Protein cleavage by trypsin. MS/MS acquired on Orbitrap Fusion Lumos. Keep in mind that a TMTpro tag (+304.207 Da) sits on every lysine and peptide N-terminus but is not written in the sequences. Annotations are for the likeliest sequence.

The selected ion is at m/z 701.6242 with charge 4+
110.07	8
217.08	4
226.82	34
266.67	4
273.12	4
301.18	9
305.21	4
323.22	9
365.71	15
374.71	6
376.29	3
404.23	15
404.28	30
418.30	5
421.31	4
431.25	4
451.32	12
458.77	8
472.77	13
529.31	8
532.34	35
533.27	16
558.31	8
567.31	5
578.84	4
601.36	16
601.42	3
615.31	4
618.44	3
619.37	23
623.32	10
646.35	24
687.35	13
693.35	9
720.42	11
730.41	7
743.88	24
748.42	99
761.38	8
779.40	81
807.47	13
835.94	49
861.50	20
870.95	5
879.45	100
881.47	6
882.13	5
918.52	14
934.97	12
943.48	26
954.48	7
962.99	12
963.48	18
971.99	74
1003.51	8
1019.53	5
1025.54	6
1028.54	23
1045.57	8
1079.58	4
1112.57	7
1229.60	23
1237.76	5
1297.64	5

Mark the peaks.
ion	m/z
y4	404.23
y5	533.27
y6	646.35
y7	761.38
y9	1003.51
y11	1229.60
y11++	615.31
y12++	693.35
y13++	743.88
y14++	779.40
y15++	835.94
y16++	879.45
y17++	943.48
y18++	971.99
y19++	1028.54
b1	404.28
b2	532.34
b3	619.37
b4	748.42
b5	861.50
b6	918.52
y17-NH3++	934.97
y18-H2O++	962.99
y18-NH3++	963.48
y19-H2O++	1019.53
b3-H2O	601.36
b4-H2O	730.41
a1	376.29
a4	720.42
SE internal	217.08
GQS internal	273.12
tag ion	305.21

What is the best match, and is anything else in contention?
1. VQSELGQSLATRPELEDIEASAR 99%

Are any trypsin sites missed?
Missed sites: 0.

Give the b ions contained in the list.
b1, b2, b3, b4, b5 and b6.

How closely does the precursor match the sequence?
By calculation the m/z is 701.6244, which means an error of -0.3 ppm.

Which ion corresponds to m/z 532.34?
m/z 532.34 corresponds to b2, i.e. the first 2 residues (VQ), charge 1+.